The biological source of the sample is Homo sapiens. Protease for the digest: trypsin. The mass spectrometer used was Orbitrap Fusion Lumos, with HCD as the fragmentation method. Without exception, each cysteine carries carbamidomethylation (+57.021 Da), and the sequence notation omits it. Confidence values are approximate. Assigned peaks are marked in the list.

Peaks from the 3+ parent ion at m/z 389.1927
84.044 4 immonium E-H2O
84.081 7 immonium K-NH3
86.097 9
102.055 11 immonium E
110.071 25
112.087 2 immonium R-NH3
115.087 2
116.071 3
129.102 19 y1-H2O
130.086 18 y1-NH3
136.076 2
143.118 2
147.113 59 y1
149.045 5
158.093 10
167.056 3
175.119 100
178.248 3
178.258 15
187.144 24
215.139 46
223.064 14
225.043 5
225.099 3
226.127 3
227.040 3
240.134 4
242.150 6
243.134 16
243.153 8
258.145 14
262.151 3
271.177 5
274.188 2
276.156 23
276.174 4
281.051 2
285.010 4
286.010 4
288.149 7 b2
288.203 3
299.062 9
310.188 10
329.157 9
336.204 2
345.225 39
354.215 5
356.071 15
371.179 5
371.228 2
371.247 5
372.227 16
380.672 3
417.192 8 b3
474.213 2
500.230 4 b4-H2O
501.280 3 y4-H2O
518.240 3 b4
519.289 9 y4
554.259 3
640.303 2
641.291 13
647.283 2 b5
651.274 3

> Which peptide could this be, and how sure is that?
RMETEESRK
Conf.: 0.98

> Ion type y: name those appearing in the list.
y1 and y4.